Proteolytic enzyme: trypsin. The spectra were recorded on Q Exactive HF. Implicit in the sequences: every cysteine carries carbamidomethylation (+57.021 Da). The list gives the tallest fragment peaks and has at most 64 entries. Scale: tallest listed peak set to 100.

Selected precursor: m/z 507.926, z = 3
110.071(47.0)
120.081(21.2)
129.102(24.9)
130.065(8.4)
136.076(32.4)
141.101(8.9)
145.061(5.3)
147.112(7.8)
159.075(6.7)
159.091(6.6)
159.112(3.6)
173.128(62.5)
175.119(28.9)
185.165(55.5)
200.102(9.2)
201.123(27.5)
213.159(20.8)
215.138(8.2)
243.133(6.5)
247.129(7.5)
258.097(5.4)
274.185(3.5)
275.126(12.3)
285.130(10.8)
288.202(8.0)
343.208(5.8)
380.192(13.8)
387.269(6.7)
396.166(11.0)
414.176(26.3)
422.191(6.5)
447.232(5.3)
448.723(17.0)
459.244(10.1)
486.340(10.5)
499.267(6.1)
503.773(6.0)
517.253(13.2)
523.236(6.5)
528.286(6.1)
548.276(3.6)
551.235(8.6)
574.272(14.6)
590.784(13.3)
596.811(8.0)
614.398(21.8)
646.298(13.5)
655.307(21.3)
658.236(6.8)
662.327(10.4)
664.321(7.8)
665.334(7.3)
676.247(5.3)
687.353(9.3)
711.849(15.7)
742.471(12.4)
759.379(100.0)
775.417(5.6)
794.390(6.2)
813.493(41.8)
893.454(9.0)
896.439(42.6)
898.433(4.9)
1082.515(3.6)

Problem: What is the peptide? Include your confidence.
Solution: VLEFHHPNEMLR
How sure: 99%

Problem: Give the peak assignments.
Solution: 175.119: y1; 288.202: y2; 662.327: y5; 759.379: y6; 380.192: y6(2+); 896.439: y7; 448.723: y7(2+); 517.253: y8(2+); 590.784: y9(2+); 655.307: y10(2+); 711.849: y11(2+); 213.159: b2; 646.298: y10-H2O(2+); 185.165: a2; 215.138: internal LE-CO; 243.133: internal LE; 247.129: internal HH-CO; 275.126: internal HH; 396.166: internal EFH-H2O; 414.176: internal EFH; 422.191: internal FHH; 551.235: internal EFHH; 110.071: H immonium; 120.081: F immonium

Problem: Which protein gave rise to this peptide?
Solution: Glutamate decarboxylase (A0A7M7J4X6), residues 89 to 100; the same sequence is also encoded elsewhere (other genes: 1).